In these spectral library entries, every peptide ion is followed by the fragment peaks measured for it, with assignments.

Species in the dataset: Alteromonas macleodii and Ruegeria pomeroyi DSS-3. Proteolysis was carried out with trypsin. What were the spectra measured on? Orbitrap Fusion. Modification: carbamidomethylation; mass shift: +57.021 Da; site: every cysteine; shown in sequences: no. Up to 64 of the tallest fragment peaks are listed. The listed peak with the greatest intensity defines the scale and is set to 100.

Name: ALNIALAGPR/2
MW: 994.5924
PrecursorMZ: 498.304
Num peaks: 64
155.081 10 internal GP
157.133 60 a2
159.077 6
159.092 10
169.097 5
171.113 5
175.090 56
175.118 15 y1
183.112 7
185.128 39 b2
195.076 4
200.103 17
200.139 27 internal LN-CO
203.085 15
204.134 9
212.103 11
216.113 4
226.119 6 internal AGP
228.134 20 internal LN
244.108 7
255.145 12 y2-NH3
256.167 5 internal ALA
260.107 17
262.139 13
266.112 4
272.173 6 y2
283.140 5
285.192 7
292.166 4
299.171 46 b3
310.176 4
312.166 14 y3-NH3
313.189 8 internal ALAG
329.193 22 y3
332.197 5
333.176 20
376.182 5
383.204 7 y4-NH3
384.262 5 a4
400.230 27 y4
412.255 5 b4
417.220 9
432.262 5
460.254 6
480.244 26
491.207 8
501.315 11
513.314 37 y5
558.794 4
564.288 7
584.351 100 y6
593.328 10
600.381 17
664.366 15
665.343 11
697.434 29 y7
707.415 4
713.464 12
735.413 5
784.500 5
792.424 50
794.440 13
811.477 60 y8
882.513 4
Match confidence: confident, 99%

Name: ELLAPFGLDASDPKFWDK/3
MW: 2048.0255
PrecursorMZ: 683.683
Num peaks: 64
157.134 5 internal LA-CO
159.113 8
169.097 10 internal AP
183.149 13
185.128 4 internal LA
187.107 12
197.128 20
205.097 5 internal FG
211.144 11
215.139 100 a2
217.133 52 internal PF-CO
225.123 14 b2-H2O
226.155 18 internal PK
243.134 75 b2
245.128 22 internal PF
246.155 16
262.139 19 y2
286.138 6 internal GLD
302.150 38 internal PFG
310.212 13
324.228 5
338.207 47 b3-H2O
356.217 23 b3
373.226 6
387.239 19
410.721 22 y6++
415.235 11 internal PFGL
433.207 5 internal FGLD
448.219 20 y3
449.230 4
458.235 5
484.256 5
530.261 18 internal PFGLD
531.254 5
534.796 6
541.599 7
541.934 8
559.311 5
595.287 20 y4
601.298 6 internal PFGLDA
644.314 6
674.328 14 internal PKFWD
689.833 11 y12++
690.338 12 y12++ isotope
745.361 13
763.370 11 y13++
785.342 4
802.424 7 y6-H2O
803.354 26
811.895 30 y14++
820.434 81 y6
847.413 6 y15++
858.446 16
874.381 6
935.461 6 y7
971.533 4
1022.493 12 y8
1068.582 22
1093.529 14 y9
1208.558 24 y10
1321.640 5 y11
1378.665 18 y12
1379.664 18 y12 isotope
1525.733 7 y13
Match confidence: confident, 99%

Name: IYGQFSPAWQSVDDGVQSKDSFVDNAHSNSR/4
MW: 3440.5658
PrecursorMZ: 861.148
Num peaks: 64
159.091 44 immonium W
169.061 11
169.097 22 internal PA
175.119 12 y1
185.092 12 internal SP
186.087 35 internal GQ
212.102 12
238.118 14 internal SPA-H2O
249.159 87 a2
256.129 20 internal SPA
276.167 13
277.154 41 b2
283.140 11
284.122 19
298.117 10
315.144 15 internal WQ
333.155 16 internal GQF
334.177 11 b3
349.149 31 internal YGQ
351.203 17
355.176 18 internal PAW
405.210 13
442.208 10 internal SPAW
462.234 12 b4
463.226 33 y4
483.236 17 internal PAWQ
496.218 10 internal YGQF
534.339 29
570.267 11 internal PAWQS
577.256 19
591.853 10
600.284 28 y5
625.759 31
633.406 69
671.321 11 y6
705.315 17
782.357 11 y14++
785.364 45 y7
836.355 17
837.878 13 y15-NH3++
900.390 33 y8
900.567 24
916.087 33 y25+++
924.434 21 y17++
945.430 15
967.396 19
971.602 22
981.947 16 y18++
999.458 17 y9
1039.462 20 y19++
1082.423 16
1088.995 12 y20++
1123.999 11 y21-NH3++
1132.510 45 y21++
1188.028 22 y22-NH3++
1196.539 15 y22++
1233.553 27 y11
1250.513 100
1289.589 17 y23++
1329.758 11
1348.587 25 y12
1373.626 15 y25++
1480.597 11
1563.722 11 y14
Match confidence: confident, 99%

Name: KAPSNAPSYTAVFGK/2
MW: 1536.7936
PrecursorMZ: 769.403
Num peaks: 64
152.057 15
157.097 14 internal PS-CO
158.092 6
167.081 7 internal PS-H2O
175.119 17
182.128 6 b2-H2O
185.092 18 internal PS
185.165 7
186.123 14 y2-H2O
187.107 6 y2-NH3
200.139 11 b2
202.082 6 internal SN
204.134 53 y2
281.124 13 internal PSN-H2O
299.135 45 internal PSN
330.144 6
342.176 16
351.202 78 y3
352.161 6
353.145 8
370.171 59 internal APSN
431.193 7
441.207 12
449.203 6 internal PSYT
450.273 18 y4
485.255 9 y9++
500.247 7 b10-H2O++
502.229 9
509.260 6
520.240 14 internal PSYTA
521.312 11 y5
535.766 10 b11-H2O++
548.781 20
552.278 7 b6-NH3
569.305 11 b6
619.306 16 internal PSYTAV
622.358 14 y6
661.323 7 y13-NH3++
669.837 39 y13++
690.345 12
705.355 10 y14++
749.359 18
766.375 8
785.424 7 y7
849.426 6
872.441 8
873.425 6
889.406 8
908.411 7
969.503 100 y9
988.467 8
1005.463 11
1040.539 21 y10
1041.528 13
1060.544 8
1088.526 14
1154.593 15 y11
1187.604 20 b12
1241.615 25 y12
1252.590 7
1335.670 6
1338.668 23 y13
1409.706 7 y14
1410.706 8 y14 isotope
Match confidence: confident, 99%

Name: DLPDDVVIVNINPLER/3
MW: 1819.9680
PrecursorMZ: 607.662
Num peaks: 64
155.081 3
156.101 5
159.091 10
175.119 33 y1
183.113 9
183.149 6 internal LP-CO
185.164 9 internal VI-CO
200.139 12 internal NI-CO
201.087 7
201.123 100 a2
211.144 6 internal LP
212.103 7 internal NP
213.086 12 internal PD
213.160 8 internal VI
214.118 14 internal VN
228.134 9 internal NI
229.117 19 b2
257.653 10 y4++
280.164 3
297.647 3
304.161 6 y2
314.170 8 internal DVV
328.114 58 internal PDD
379.233 6
399.187 20
404.225 12
409.167 5
417.245 6 y3
423.224 5
427.181 43 internal PDDV
472.242 13
480.243 6
497.270 13 y4-NH3
498.257 12
514.298 66 y4
519.251 8
522.254 6
526.249 46 internal PDDVV
583.947 6
584.611 3
590.761 11
611.324 13
628.341 61 y5
639.330 34 internal PDDVVI
640.326 7
655.292 8 b6
708.356 3
714.360 7
715.360 8
738.399 9
741.424 27 y6
754.361 9 b7
799.890 8
828.436 5
838.444 6 y7-NH3
843.527 5
852.445 7
855.467 54 y7
866.435 8
867.439 8 b8
954.533 35 y8
966.514 3 b9
1067.621 25 y9
1166.704 11
Match confidence: confident, 99%